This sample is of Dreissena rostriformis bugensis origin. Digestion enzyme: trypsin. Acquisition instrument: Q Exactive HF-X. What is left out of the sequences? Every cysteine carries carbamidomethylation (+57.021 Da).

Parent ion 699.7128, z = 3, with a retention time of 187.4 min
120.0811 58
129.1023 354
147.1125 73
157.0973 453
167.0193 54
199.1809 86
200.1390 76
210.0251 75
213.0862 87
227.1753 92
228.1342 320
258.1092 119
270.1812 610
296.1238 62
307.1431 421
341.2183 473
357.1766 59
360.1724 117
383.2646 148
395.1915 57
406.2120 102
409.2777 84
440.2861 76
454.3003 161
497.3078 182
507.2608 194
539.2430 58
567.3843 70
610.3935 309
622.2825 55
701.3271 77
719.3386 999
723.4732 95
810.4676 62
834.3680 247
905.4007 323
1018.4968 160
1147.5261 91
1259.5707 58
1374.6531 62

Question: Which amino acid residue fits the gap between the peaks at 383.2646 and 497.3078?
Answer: For a gap of 114.0432, the match is asparagine (N), with residue mass 114.0429.

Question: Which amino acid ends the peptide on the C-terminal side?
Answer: That is lysine (K).

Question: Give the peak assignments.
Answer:
129.1023	a1+
147.1125	y1+
157.0973	b1+
199.1809	internal-II-CO
200.1390	internal-IN-CO
213.0862	internal-DP
227.1753	internal-II
228.1342	internal-IN
258.1092	internal-QE
270.1812	b2+
307.1431	y2+
341.2183	internal-IIN
357.1766	internal-VQE
360.1724	y6++
383.2646	b3+
406.2120	y3+
440.2861	internal-NLLV
454.3003	internal-IINL
497.3078	b4+
507.2608	y4+
610.3935	b5+
622.2825	y5+
701.3271	y6-H2O+
719.3386	y6+
723.4732	b6+
834.3680	y7+
905.4007	y8+
1018.4968	y9+
1147.5261	y10+
1374.6531	y12+

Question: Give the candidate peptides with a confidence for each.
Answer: [Carbamyl]-LIINLLVQELADPDTVCK (prob. 0.90)

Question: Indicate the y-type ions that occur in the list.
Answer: y1, y2, y3, y4, y5, y6, y7, y8, y9, y10 and y12.